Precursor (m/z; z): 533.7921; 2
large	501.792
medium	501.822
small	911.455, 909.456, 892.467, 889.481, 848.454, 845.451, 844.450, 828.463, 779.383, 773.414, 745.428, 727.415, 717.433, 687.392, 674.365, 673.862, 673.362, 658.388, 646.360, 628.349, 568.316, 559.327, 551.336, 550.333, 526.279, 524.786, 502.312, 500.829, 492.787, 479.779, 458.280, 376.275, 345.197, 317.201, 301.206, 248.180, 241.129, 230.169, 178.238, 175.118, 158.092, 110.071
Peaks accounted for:
ion	m/z
y1+	175.118
b1+	345.197
b2+	458.280
b3+	559.327
b4+	646.360
b5+	745.428
b6+	892.467
y1-NH3+	158.092
y6-CH4SO+	658.388
b4-H2O+	628.349
b5-H2O+	727.415
b6-CH4SO+	828.463
a1+	317.201
a5+	717.433
prec-CH4SO++	501.792
prec-H2O++	524.786
intact tag	230.169
Candidate sequences:
1. (+229.16)-DLTSVM(+15.99)R, high, 90%
Calculated monoisotopic mass: 1065.5691 Da
Error: +0.5 ppm
Matched intensity: 69%
Bond coverage: 6 of 6

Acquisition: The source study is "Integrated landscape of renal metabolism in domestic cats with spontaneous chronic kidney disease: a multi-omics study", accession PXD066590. The specimen is from Felis catus. The study profiles metabolic reprogramming in the kidneys of domestic cats with spontaneous chronic kidney disease, comparing healthy controls, early-stage (IRIS 1/2) and late-stage (IRIS 3/4) CKD. Renal cortex and medulla proteomes were measured with TMT 6-plex multiplexing, with pooled reference channels in every set, alongside serum metabolomics and tissue RNA-seq. The sample: material: kidney cortex. Protease for the digest: trypsin. Spectra were acquired on Orbitrap Fusion Lumos.